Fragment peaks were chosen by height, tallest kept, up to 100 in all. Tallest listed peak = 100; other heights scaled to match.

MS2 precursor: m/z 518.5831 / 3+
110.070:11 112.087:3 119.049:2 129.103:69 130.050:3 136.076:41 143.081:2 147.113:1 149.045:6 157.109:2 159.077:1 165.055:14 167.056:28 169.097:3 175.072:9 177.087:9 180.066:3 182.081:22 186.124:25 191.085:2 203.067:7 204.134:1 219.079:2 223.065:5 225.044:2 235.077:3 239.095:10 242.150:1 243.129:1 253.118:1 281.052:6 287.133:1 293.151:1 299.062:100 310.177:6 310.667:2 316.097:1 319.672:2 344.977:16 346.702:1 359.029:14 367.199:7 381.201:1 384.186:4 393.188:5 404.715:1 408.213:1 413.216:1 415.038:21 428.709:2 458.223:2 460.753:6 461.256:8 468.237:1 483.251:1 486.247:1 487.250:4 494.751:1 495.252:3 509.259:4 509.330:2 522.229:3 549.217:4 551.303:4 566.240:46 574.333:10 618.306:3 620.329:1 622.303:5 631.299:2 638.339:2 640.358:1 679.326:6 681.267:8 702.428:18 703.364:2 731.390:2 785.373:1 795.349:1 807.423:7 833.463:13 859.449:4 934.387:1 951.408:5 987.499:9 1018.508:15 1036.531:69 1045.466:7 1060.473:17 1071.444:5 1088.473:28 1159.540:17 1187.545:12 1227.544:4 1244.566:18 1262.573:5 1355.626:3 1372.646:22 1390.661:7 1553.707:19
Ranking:
1) RMYDDRNHVGKY: firm, 99%
PTMs: none
Theoretical neutral mass: 1552.7205 Da
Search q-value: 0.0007
Protein's organism: Homo sapiens
Peaks accounted for: [(110.070, "H immonium"), (112.087, "R-NH3 immonium"), (136.076, "Y immonium"), (182.081, "y1"), (293.151, "y2-NH3"), (310.177, "y2"), (367.199, "y3"), (408.213, "internal-RNH"), (494.751, "y8^2"), (549.217, "b4-NH3"), (566.240, "b4"), (681.267, "b5"), (934.387, "b7-NH3"), (951.408, "b7"), (1060.473, "a8"), (1071.444, "b8-NH3"), (1088.473, "b8"), (1159.540, "a9"), (1187.545, "b9"), (1227.544, "b10-NH3"), (1244.566, "b10"), (1355.626, "b11-NH3"), (1372.646, "b11")]

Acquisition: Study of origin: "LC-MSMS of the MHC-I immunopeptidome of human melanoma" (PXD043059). Sample from Homo sapiens. Sample conditions: extract: MHC class I immunoprecipitated peptides. Measurement was carried out with no protease digestion. The mass spectrometer used for acquisition was orbitrap.